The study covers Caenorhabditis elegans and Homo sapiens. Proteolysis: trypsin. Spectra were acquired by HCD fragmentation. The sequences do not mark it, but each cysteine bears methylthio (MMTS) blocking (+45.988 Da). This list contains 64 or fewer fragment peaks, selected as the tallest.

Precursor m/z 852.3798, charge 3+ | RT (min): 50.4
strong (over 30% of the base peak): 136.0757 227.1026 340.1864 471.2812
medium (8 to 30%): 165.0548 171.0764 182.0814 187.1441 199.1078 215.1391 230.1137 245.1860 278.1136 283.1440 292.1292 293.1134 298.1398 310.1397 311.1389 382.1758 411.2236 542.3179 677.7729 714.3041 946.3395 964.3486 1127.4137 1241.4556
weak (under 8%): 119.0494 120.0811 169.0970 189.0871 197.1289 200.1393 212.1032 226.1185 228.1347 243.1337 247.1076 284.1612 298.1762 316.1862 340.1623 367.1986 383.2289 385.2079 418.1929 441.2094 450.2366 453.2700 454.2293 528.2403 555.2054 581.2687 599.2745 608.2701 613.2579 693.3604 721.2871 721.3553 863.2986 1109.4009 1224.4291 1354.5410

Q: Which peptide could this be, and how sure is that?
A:
* TPQNSADCTYNLSSTLTLTSTQY (secure)

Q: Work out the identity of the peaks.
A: imm Y at 136.0757, y1 at 182.0814, b2 at 199.1078, y2-H2O at 292.1292, y2-NH3 at 293.1134, int TLT-H2O at 298.1762, y2 at 310.1397, int TLT at 316.1862, int PQN at 340.1623, int TSTQ at 418.1929, b4 at 441.2094, b5 at 528.2403, b6-H2O at 581.2687, b6 at 599.2745, int PQNSAD at 613.2579, b7 at 714.3041, b8 at 863.2986, b9-H2O at 946.3395, b9 at 964.3486, b10-H2O at 1109.4009, b10 at 1127.4137, b11-NH3 at 1224.4291, b11 at 1241.4556, b12 at 1354.5410

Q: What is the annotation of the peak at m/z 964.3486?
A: Identity of m/z 964.3486: b9 - the first 9 residues (TPQNSADCT), charge 1+.

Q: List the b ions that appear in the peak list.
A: b2, b4, b5, b6, b7, b8, b9, b10, b11 and b12.

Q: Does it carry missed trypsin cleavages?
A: The peptide contains none.